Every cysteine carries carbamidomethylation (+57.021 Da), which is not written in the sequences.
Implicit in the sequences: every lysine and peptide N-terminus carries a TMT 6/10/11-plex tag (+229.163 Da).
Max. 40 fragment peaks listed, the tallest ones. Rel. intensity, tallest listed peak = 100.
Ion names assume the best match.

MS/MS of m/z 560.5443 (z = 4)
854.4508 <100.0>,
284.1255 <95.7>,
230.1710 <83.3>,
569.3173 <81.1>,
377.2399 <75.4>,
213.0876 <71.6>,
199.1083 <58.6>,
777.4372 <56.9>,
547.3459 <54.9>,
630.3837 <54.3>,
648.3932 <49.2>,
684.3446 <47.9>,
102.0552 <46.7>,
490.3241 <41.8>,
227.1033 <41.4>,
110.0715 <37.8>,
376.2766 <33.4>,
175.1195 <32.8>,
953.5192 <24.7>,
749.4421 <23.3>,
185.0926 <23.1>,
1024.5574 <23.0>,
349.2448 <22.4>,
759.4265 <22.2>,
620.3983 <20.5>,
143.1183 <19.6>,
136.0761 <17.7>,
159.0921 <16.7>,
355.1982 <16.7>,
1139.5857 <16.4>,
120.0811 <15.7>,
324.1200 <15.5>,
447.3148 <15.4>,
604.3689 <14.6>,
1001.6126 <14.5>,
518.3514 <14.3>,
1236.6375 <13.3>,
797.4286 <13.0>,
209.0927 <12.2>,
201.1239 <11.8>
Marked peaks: {"y8": 854.4508, "int. PDA": 284.1255, "tag ion": 230.1710, "y5": 569.3173, "b1": 377.2399, "int. PD": 213.0876, "int. EP-CO": 199.1083, "b5": 777.4372, "b3": 547.3459, "b4-H2O": 630.3837, "b4": 648.3932, "y6": 684.3446, "E immonium": 102.0552, "b2": 490.3241, "int. EP": 227.1033, "H immonium": 110.0715, "y1": 175.1195, "y9": 953.5192, "a5": 749.4421, "int. PD-CO": 185.0926, "y10": 1024.5574, "a1": 349.2448, "b5-H2O": 759.4265, "a4": 620.3983, "y11": 1139.5857, "F immonium": 120.0811, "y12": 1236.6375, "y7": 797.4286, "int. EP-H2O": 209.0927}
Suggested sequence: FLGTEPEPDAVGLDSGHIR [99%]
Mass error: -0.1 ppm | Matched intensity: 87% | Cleavages seen: 14 of 18 | Protein's organism: Homo sapiens | Observed mass: 2238.148 Da

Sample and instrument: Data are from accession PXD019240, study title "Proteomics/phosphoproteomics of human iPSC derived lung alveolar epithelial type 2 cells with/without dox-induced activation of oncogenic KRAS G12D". Organism: Homo sapiens. Recorded for this sample: strain: iPSC line with NKX2-1 GFP and SFTPC tdTomato reporters; material: iPSC-derived alveolar epithelial type 2 cells; genotype: doxycycline-inducible KRAS G12D in AAVS1; extract: whole proteome; tmt mix: doxycycline vs vehicle. Digested with trypsin. The measurements were made on Q Exactive HF-X. Charge deconvolution was applied to those fragments whose charge was readable.